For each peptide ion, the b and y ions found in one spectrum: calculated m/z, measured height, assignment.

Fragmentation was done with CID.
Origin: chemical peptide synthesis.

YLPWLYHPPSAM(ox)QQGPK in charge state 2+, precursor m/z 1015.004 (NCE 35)
(301.1870, 2)(y3) (374.2074, 1)(b3) (429.2456, 1)(y4)
(480.2344, 1)(y9 2+) (528.7607, 2)(y10 2+) (557.3042, 1)(y5)
(560.2867, 6)(b4) (584.3029, 1)(b9 2+) (597.2902, 3)(y11 2+)
(663.3375, 1)(b11 2+) (673.3708, 7)(b5) (704.3396, 1)(y6)
(735.3639, 5)(y13 2+) (736.8552, 1)(b12 2+) (775.3767, 1)(y7)
(828.4036, 1)(y14 2+) (836.4341, 16)(b6) (862.4088, 2)(y8)
(876.9299, 83)(y15 2+) (893.4245, 2)(b15 2+) (933.4720, 2)(y16 2+)
(941.9509, 1)(b16 2+) (959.4615, 7)(y9) (973.4930, 72)(b7)
(1056.5143, 100)(y10) (1070.5458, 3)(b8) (1167.5986, 1)(b9)
(1193.5731, 23)(y11) (1254.6306, 1)(b10) (1325.6677, 2)(b11)
(1356.6365, 13)(y12) (1469.7206, 3)(y13) (1472.7031, 1)(b12)
(1600.7617, 1)(b13) (1655.7999, 1)(y14) (1728.8203, 2)(b14)
(1752.8527, 1)(y15) (1785.8418, 1)(b15) (1882.8945, 1)(b16)

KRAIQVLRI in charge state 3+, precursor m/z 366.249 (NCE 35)
(132.1019, 2)(y1) (143.1053, 1)(b2 2+) (144.6051, 1)(y2 2+)
(178.6239, 1)(b3 2+) (201.1472, 2)(y3 2+) (235.1659, 12)(b4 2+)
(250.6814, 5)(y4 2+) (285.2033, 1)(b2) (288.2030, 15)(y2)
(299.1952, 3)(b5 2+) (314.7107, 4)(y5 2+) (348.7294, 9)(b6 2+)
(356.2405, 2)(b3) (371.2527, 1)(y6 2+) (401.2871, 76)(y3)
(405.2714, 1)(b7 2+) (406.7713, 1)(y7 2+) (469.3245, 11)(b4)
(484.8218, 13)(y8 2+) (500.3555, 100)(y4) (597.3831, 2)(b5)
(628.4141, 9)(y5) (696.4515, 1)(b6) (741.4981, 1)(y6)
(809.5356, 1)(b7) (812.5353, 1)(y7)

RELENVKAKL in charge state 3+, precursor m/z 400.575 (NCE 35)
(132.1019, 6)(y1) (143.5791, 1)(b2 2+) (166.1206, 1)(y3 2+)
(200.1212, 10)(b3 2+) (230.1681, 3)(y4 2+) (260.1969, 3)(y2)
(264.6425, 2)(b4 2+) (279.7023, 9)(y5 2+) (286.1510, 11)(b2)
(321.6639, 3)(b5 2+) (331.2340, 14)(y3) (336.7238, 24)(y6 2+)
(371.1981, 18)(b6 2+) (399.2350, 1)(b3) (401.2451, 1)(y7 2+)
(435.2456, 3)(b7 2+) (457.7871, 3)(y8 2+) (459.3289, 35)(y4)
(470.7642, 25)(b8 2+) (522.3084, 2)(y9 2+) (528.2776, 33)(b4)
(534.8116, 100)(b9 2+) (558.3973, 7)(y5) (642.3206, 27)(b5)
(672.4403, 4)(y6) (741.3890, 13)(b6) (801.4828, 1)(y7)
(869.4839, 8)(b7) (914.5670, 1)(y8) (940.5211, 3)(b8)
(1043.6095, 1)(y9)

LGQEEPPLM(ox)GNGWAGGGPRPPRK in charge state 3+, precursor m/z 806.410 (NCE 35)
(249.1634, 1)(y4 2+) (299.1714, 2)(b3) (303.2139, 1)(y2)
(327.2139, 1)(y5 2+) (400.2667, 1)(y3) (404.2510, 1)(y7 2+)
(428.2140, 2)(b4) (461.2725, 1)(y9 2+) (496.7910, 1)(y10 2+)
(497.3195, 1)(y4) (557.2566, 8)(b5) (618.3414, 3)(y12 2+)
(653.4205, 1)(y5) (654.3093, 1)(b6) (675.3629, 1)(y13 2+)
(703.8737, 5)(y14 2+) (751.3621, 1)(b7) (777.3914, 4)(y15 2+)
(807.4948, 1)(y7) (833.9333, 1)(y16 2+) (864.4462, 1)(b8)
(864.5162, 1)(y8) (882.4598, 5)(y17 2+) (921.5377, 1)(y9)
(930.9861, 100)(y18 2+) (992.5748, 1)(y10) (995.5074, 16)(y19 2+)
(1009.4811, 1)(b20 2+) (1011.4816, 1)(b9) (1060.0287, 13)(y20 2+)
(1068.5031, 1)(b10) (1124.0580, 1)(y21 2+) (1136.0580, 1)(b22 2+)
(1152.5687, 2)(y22 2+) (1178.6542, 1)(y11) (1182.5459, 1)(b11)
(1235.6757, 1)(y12) (1239.5674, 1)(b12) (1349.7185, 1)(y13)
(1406.7400, 1)(y14) (1425.6467, 1)(b13) (1553.7053, 1)(b15)
(1553.7754, 1)(y15) (1666.8595, 1)(y16) (1667.7483, 1)(b17)